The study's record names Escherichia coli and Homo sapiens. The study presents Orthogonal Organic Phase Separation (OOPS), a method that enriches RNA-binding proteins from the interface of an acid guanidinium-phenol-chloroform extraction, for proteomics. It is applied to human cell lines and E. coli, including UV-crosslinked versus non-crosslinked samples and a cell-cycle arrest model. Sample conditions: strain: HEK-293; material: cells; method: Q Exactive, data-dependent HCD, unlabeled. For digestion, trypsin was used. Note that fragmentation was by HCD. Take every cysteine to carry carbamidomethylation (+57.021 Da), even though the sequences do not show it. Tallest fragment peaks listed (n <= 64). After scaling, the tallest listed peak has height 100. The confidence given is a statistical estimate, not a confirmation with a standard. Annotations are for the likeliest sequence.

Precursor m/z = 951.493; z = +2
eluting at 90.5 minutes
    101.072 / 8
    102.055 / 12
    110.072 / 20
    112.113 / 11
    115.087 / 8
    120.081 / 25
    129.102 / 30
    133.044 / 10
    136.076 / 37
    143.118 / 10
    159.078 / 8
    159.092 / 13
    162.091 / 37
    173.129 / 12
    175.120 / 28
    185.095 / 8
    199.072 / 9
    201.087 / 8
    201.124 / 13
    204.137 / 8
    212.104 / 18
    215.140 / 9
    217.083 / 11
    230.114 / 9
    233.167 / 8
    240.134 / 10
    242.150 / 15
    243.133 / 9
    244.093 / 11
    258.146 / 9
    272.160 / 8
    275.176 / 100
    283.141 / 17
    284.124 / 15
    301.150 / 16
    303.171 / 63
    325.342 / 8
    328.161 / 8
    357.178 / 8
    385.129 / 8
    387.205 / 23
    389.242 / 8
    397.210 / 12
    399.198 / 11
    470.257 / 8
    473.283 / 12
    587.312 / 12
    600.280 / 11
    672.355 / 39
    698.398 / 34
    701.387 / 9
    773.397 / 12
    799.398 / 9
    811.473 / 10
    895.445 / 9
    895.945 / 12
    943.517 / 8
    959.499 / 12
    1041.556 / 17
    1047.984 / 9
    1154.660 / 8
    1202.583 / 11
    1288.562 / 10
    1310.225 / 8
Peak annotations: 275.18 a2, 303.17 b2, 672.36 y6, 136.08 imm(Y), 129.10 y1-H2O, 284.12 int(PAD), 587.31 b5, 397.21 int(PADL), 473.28 b4, 102.06 imm(E), 959.50 y9, 773.40 y7, 1202.58 y11, 112.11 a1, 399.20 int(GNLN), 258.15 y2-H2O, 357.18 int(LNE), 389.24 y3
Assignment: (+26.02)-LYIGNLNESVTPADLEK
Assignment confidence: probable
Alternatives: none
Mods: an acetaldehyde adduct on the N-terminus; Matched intensity: 42%; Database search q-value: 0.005; Species: Homo sapiens; Order not fixed by the main ion series: L1-Y2, I3-G4, N7-E8, S9-V10, P12-D14, L15-K17